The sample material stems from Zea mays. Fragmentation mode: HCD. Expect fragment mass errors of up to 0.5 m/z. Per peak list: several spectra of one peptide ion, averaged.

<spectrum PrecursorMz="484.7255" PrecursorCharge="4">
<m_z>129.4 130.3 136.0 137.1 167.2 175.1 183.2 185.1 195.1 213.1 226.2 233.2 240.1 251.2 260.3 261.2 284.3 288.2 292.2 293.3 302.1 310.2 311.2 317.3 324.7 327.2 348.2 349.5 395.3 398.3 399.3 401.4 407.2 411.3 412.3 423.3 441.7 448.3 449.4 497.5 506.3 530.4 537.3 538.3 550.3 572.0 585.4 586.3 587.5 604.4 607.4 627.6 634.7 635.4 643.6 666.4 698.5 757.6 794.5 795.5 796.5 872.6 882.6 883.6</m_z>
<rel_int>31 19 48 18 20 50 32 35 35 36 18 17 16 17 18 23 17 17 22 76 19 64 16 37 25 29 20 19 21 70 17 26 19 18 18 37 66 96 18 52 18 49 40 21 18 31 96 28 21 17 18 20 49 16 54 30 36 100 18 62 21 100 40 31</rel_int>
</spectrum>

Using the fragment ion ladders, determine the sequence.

The precursor sits at m/z 484.7255 with charge 4+, so the neutral mass is 1934.873 Da.

In the y series, reading runs from the C-terminus and begins at water plus a proton (19.018):
y1 175.1: +156.1 = R
y3 317.3: +142.2 = a mass that would fit A + A
y4 448.3: +131.0 = M
y5 585.4: +137.1 = H
y6 698.5: +113.1 = L/I
y7 795.5: +97.0 = P
y8 882.6: +87.1 = S
From the last y ion to the intact peptide (MH+): 1053.3 = unidentified residues

For the b series, read from the N-terminus and start from a proton (1.007):
b2 195.1: +194.1 = a gap (could be G + H, or P + P, in either order)
b3 310.2: +115.1 = D
b4 423.3: +113.1 = L/I
b5 537.3: +114.0 = N
b6 666.4: +129.1 = E
b7 794.5: +128.1 = K/Q

Joining the ladders at b 794.5 and y 882.6: 259.8 = a gap (could be E + M, or F + L/I, or L/I + M(+15.99), or P + Y, in either order)

That gives [gap 194.1]DLNE(K/Q)[gap 259.8]SPLHM[gap 142.2]R; these steps do not settle the rest. Mass does not tell L from I, so L stands for either.

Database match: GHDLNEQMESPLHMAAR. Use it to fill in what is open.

194.1: GH, 194.080 by calculation
259.8: ME, 260.083 by calculation
142.2: AA, 142.074 by calculation
The whole peptide comes to 1934.873 Da, against 1934.873 measured.

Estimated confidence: near certain, 99%
Marked peaks:
757.6 y13^2
585.4 y5
448.3 y4
441.7 y8^2
310.2 b3
795.5 y7
175.1 y1
537.3 b5
882.6 y8
423.3 b4
317.3 y3
698.5 y6
195.1 b2
572.0 y10^2
666.4 b6
586.3 y5 iso1
292.2 b3-18
395.3 a4
796.5 y7 iso1
167.2 a2
449.4 y4 iso1
506.3 y9^2
794.5 b7